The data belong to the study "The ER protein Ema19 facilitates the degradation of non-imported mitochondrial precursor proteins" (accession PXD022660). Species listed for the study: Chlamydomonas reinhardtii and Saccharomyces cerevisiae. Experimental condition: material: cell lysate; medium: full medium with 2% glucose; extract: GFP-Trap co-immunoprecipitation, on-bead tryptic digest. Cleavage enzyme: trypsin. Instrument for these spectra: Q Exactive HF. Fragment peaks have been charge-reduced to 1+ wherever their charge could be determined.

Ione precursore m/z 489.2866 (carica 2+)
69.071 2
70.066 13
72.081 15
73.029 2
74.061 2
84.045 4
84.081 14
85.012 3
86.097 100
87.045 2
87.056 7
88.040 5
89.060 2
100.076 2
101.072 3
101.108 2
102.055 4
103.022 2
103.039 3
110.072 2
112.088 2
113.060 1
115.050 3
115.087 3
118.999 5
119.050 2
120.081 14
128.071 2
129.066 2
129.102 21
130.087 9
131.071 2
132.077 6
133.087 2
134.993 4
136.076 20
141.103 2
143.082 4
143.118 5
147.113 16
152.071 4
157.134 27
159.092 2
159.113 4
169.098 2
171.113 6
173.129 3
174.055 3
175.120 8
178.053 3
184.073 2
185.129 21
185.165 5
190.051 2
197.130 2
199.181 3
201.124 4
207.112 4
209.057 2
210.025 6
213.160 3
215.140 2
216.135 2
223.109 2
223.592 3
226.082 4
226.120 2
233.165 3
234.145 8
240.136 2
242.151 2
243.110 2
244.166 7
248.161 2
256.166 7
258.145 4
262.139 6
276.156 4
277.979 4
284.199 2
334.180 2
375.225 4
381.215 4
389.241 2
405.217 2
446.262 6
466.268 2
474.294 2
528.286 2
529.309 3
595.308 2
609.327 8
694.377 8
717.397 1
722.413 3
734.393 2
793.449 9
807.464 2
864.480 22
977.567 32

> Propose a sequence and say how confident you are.
LAALYGLEK (almost certain, 99%)

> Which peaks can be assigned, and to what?
86.097 L/I immonium, 977.567 precursor, 157.134 a2, 864.480 y8, 185.129 b2, 129.102 y1-H2O, 136.076 Y immonium, 147.113 y1, 84.081 K-NH3 immonium, 130.087 y1-NH3, 793.449 y7, 609.327 y5, 256.166 b3, 446.262 y4, 171.113 int. GL, 143.118 int. GL-CO, 84.045 E-H2O immonium, 258.145 y2-H2O, 276.156 y2, 143.082 int. AA, 102.055 E immonium, 115.087 int. AA-CO, 722.413 y6, 389.241 y3, 405.217 int. ALYG, 101.108 K immonium